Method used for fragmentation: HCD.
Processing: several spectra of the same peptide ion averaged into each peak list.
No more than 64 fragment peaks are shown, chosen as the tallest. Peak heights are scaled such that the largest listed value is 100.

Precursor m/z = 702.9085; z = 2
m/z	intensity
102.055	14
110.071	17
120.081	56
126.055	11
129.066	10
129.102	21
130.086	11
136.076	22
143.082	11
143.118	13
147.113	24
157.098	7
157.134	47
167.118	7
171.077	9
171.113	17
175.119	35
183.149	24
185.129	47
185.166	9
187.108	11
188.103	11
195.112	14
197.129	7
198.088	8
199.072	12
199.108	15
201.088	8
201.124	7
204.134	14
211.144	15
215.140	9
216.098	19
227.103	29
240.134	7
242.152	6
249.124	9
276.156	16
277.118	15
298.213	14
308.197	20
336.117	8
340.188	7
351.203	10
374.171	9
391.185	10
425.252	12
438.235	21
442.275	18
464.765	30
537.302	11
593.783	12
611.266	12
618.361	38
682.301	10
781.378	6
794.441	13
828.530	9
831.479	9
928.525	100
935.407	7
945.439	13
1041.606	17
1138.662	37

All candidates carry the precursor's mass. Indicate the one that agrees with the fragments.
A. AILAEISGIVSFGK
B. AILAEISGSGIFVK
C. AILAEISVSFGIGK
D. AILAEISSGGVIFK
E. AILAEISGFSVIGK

A = AILAEISGIVSFGK. Matched ions (b and y): 8 for A, 4 for B, 5 for C, 4 for D and 5 for E.

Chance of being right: 99%
What each peak is:
102.06	immonium E
120.08	immonium F
129.10	y1-H2O
130.09	y1-NH3
147.11	y1
157.13	a2
167.12	b2-H2O
185.13	b2
187.11	y2-NH3
204.13	y2
298.21	b3
351.20	y3
438.24	y4
537.30	y5
794.44	y8